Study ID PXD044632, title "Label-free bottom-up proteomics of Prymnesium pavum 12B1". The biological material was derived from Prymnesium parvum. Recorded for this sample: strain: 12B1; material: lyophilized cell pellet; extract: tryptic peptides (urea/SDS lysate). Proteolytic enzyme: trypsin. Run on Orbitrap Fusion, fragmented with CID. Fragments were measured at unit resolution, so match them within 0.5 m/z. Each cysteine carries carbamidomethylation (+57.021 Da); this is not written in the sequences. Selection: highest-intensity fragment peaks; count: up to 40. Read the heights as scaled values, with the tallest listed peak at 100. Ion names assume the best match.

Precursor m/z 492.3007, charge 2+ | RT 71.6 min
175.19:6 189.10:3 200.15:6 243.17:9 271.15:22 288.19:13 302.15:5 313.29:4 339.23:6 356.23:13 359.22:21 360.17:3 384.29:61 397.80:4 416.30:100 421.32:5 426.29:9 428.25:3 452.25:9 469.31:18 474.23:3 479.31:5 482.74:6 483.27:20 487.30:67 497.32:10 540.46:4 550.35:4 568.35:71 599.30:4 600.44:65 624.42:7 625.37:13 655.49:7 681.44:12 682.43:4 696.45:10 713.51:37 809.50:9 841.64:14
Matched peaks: 175.19 y1, 200.15 b3, 243.17 a4, 271.15 b4, 288.19 y2, 356.23 a5, 359.22 y3, 360.17 y3 isotope, 384.29 b5, 416.30 y4, 421.32 y9^2+, 469.31 a6 or y5-H2O, 479.31 b6-H2O, 483.27 prec-H2O^2+, 487.30 y5, 497.32 b6, 540.46 a7, 550.35 b7-H2O, 568.35 b7, 600.44 y6, 625.37 b8, 696.45 b9, 713.51 y7, 809.50 b10, 841.64 y9
Best candidate: AAGALLAGALR (very strong, 99%)
Mods: none
Calculated mass: 982.5924 Da
Precursor mass error: -5.6 ppm
Species: Prymnesium parvum